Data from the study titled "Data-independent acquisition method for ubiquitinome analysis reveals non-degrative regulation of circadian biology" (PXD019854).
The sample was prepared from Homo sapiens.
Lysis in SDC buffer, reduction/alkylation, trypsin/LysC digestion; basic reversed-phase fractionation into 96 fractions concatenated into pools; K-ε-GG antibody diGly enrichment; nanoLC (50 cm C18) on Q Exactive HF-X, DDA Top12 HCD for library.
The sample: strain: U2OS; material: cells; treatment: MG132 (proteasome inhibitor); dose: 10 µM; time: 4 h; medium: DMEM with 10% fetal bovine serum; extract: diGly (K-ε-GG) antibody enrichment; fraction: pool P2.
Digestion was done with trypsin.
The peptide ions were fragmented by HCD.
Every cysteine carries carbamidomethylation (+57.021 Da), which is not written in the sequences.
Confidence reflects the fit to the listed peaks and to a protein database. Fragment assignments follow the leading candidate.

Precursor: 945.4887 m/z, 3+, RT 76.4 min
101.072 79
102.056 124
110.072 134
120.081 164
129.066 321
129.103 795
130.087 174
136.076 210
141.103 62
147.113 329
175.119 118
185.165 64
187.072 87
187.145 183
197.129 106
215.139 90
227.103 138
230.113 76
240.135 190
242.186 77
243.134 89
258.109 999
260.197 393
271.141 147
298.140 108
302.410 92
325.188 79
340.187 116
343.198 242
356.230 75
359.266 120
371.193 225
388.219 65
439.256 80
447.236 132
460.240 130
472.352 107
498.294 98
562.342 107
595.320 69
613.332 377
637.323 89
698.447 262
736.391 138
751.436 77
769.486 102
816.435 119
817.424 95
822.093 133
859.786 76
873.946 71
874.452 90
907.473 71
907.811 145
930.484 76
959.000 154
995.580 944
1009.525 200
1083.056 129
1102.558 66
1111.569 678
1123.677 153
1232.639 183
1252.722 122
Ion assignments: a2 101.072, immonium E 102.056, immonium F 120.081, b2 129.066, y1-H2O 129.103, y1-NH3 130.087, immonium Y 136.076, y1 147.113, int GE 187.072, int EI-CO 215.139, int PE 227.103, a3 230.113, y2-H2O 242.186, int EI 243.134, b3 258.109, y2 260.197, int PEA 298.140, int PEL 340.187, a4 343.198, int IK(gg) 356.230, y3 359.266, b4 371.193, int PELV 439.256, int K(gg)GF 447.236, y4 472.352, y9(2+) 498.294, y10(2+) 562.342, b5-H2O 595.320, b5 613.332, int PEAPEL 637.323, y6 698.447, y7 769.486, y14(2+) 816.435, b7 817.424, y22(3+) 859.786, y15(2+) 873.946, y15(2+) M+1 874.452, y16(2+) 930.484, y17(2+) 959.000, y9 995.580, y18(2+) 1009.525, y19(2+) 1083.056, y20-H2O(2+) 1102.558, y20(2+) 1111.569, y10 1123.677, y21(2+) 1232.639, y11 1252.722
Candidate: AGEIK(gg)GFTGIDSEYEKPEAPELVLK, almost certain, 99%
Molecular formula: C127H200N30O43
Monoisotopic mass: 2833.4386 Da
Backbone bonds with an ion: 19 of 24
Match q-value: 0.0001
Residues the ladder does not order: A1-G2, S12-Y14, P17-E18, P20-E21